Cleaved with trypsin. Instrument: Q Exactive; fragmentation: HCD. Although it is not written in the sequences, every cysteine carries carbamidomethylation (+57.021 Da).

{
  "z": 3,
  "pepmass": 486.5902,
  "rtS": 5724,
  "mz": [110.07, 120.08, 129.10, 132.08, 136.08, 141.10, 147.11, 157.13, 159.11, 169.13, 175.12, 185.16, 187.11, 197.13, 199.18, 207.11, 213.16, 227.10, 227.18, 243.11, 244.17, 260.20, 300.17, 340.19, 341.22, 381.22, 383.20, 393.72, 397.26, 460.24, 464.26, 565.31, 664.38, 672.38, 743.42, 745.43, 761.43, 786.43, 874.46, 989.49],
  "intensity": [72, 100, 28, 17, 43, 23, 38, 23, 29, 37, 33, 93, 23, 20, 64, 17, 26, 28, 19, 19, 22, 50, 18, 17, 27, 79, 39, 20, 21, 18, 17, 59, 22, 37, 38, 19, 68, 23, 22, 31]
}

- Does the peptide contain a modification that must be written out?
  No, none.

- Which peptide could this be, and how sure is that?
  {"ILNQDMAFQHIK": "99%"}

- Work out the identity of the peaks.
  120.08 is Imm-F | 110.07 is Imm-H | 199.18 is a2+ | 260.20 is y2+ | 743.42 is y6+ | 147.11 is y1+ | 672.38 is y5+ | 989.49 is y8+ | 129.10 is y1-H2O+ | 341.22 is b3+ | 874.46 is y7+ | 397.26 is y3+ | 227.18 is b2+

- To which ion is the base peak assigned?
  m/z 120.08 is labelled Imm-F, which refers to the immonium ion of phenylalanine.

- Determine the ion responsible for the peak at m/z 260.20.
  m/z 260.20 is y2+: the last 2 residues (IK), charge 1+.